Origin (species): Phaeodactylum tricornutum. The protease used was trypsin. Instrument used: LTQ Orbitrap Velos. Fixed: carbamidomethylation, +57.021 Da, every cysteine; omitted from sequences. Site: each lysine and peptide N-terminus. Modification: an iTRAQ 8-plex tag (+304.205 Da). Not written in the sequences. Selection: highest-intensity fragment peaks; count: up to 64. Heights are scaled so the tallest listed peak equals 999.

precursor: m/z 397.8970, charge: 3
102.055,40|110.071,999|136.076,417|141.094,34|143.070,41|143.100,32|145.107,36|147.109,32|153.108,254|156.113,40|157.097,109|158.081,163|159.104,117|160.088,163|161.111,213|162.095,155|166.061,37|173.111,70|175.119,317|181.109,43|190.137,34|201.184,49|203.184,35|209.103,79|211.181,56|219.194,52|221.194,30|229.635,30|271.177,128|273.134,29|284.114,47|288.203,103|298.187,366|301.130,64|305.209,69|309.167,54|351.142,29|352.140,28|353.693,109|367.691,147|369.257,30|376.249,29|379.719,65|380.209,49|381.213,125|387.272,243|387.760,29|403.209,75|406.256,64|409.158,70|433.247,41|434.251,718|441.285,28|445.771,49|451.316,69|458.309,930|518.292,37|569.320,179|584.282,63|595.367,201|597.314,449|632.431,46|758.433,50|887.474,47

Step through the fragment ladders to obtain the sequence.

At charge 3+, a precursor m/z of 397.8970 gives a neutral mass of 1190.669 Da.

y series, C-terminal end first, starting from the mass of water plus a proton (19.018):
y1 175.119: +156.101 = R
y2 288.203: +113.084 = L/I
y3 387.272: +99.069 = V
y4 458.309: +71.037 = A
y5 595.367: +137.058 = H
y6 758.433: +163.066 = Y
From the last y ion to the intact peptide (MH+): 433.24 = E with the terminal +304.21

b series, N-terminal end first, starting from the mass of a proton (1.007):
b1 434.251: +433.244 = E with the terminal +304.21
b2 597.314: +163.063 = Y

matched_peptide = EYHAVLR; calculated_mass = 1190.671 Da. Caveat: nothing in these steps tells L from I.

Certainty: 99%
Marked peaks:
mz,ion
175.119,y1
288.203,y2
387.272,y3
458.309,y4
595.367,y5
298.187,y5^2
758.433,y6
379.719,y6^2
434.251,b1
597.314,b2
367.691,b3^2
403.209,b4^2
271.177,y2-NH3
441.285,y4-NH3
406.256,a1
569.320,a2
181.109,int HA-CO
209.103,int HA
273.134,int YH-CO
301.130,int YH
102.055,immonium E
110.071,immonium H
136.076,immonium Y